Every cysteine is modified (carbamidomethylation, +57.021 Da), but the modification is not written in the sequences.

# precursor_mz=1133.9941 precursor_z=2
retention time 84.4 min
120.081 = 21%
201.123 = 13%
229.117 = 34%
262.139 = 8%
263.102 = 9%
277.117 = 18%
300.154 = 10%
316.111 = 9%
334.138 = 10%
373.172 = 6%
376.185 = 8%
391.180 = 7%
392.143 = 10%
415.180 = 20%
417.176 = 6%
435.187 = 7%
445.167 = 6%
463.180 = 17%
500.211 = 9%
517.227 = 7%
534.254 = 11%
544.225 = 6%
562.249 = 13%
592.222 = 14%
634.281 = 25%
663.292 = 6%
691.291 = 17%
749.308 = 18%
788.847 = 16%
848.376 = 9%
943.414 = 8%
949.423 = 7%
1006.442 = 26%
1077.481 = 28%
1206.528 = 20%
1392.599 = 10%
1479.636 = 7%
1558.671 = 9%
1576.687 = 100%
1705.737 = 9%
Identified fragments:
262.139 y(2)+ +DK
391.180 y(3)+ +E
634.281 y(5)+ +GW
749.308 y(6)+ +D
848.376 y(7)+ +V
949.423 y(8)+ +T
1006.442 y(9)+ +G
1077.481 y(10)+ +A
1206.528 y(11)+ +E
1392.599 y(12)+ +W
1479.636 y(13)+ +S
1576.687 y(14)+ +P
788.847 y(14)++
1705.737 y(15)+ +E
229.117 b(2)+ +VE
300.154 b(3)+ +A
415.180 b(4)+ +D
562.249 b(5)+ +F
691.291 b(6)+ +E
373.172 y(3)-H2O+
1558.671 y(14)-H2O+
201.123 a(2)+
534.254 a(5)+
663.292 a(6)+
263.102 internal DF
277.117 internal FE
316.111 internal EAD
334.138 internal ADF
392.143 internal DFE
463.180 internal EADF
500.211 internal EPSW
120.081 imm F
Candidate: VEADFEPSWEAGTVDGWEDK
Match confidence: almost certain, 99%
Alternatives: none close
Modified residues: none
Molecular formula: C101H139N23O37
Cleavages seen: 16 of 19
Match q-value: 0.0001
Source protein: Matrin-type domain-containing protein (AXG93_2779s1170, A0A176W3H3)
Residues: 213-232
Organism: Marchantia polymorpha
Residues the ladder does not order: V1-E2, G16-W17, D19-K20

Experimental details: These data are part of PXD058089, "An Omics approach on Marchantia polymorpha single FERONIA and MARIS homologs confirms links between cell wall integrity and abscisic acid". The sample was sourced from Marchantia polymorpha. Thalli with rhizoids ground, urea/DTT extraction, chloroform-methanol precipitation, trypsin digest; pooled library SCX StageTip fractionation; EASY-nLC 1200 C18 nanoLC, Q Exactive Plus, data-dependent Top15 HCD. Experimental condition: run type: fraction series; material: thallus with rhizoids; pooled conditions: Tak-1, Tak-2, Mpfer-1, Mpmri-1; extract: strong cation exchange fractionation; fraction: SCX fraction 5. Protease used: trypsin. Instrument: Q Exactive Plus, HCD.